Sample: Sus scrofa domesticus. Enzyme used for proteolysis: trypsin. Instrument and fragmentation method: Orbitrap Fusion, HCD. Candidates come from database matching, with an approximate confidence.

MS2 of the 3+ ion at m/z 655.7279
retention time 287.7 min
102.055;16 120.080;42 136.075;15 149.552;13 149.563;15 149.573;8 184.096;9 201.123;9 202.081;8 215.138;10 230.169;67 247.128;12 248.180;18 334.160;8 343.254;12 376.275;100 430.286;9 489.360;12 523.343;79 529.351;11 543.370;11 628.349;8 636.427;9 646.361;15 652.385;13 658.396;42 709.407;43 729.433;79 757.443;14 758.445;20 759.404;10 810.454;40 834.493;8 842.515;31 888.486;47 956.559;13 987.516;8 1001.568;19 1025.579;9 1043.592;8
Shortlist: {"(tmt)-ELSSLELLNTLFK(tmt)": "confident, 98%"}
Modifications: a TMT 6/10/11-plex tag on the N-terminus and a TMT 6/10/11-plex tag on K13
Formula: C85[13C]8H155N17[15N]2O26
Precursor error: +1.0 ppm
Residues the ladder does not order: E1-S4, L5-E6, L8-T10
Peak assignments: 102.055 [immonium E]; 120.080 [immonium F]; 230.169 [cleaved tag]; 376.275 [y1]; 523.343 [y2]; 628.349 [b4-H2O]; 636.427 [y3]; 646.361 [b4]; 834.493 [y5-NH3]; 888.486 [b6]; 1001.568 [b7]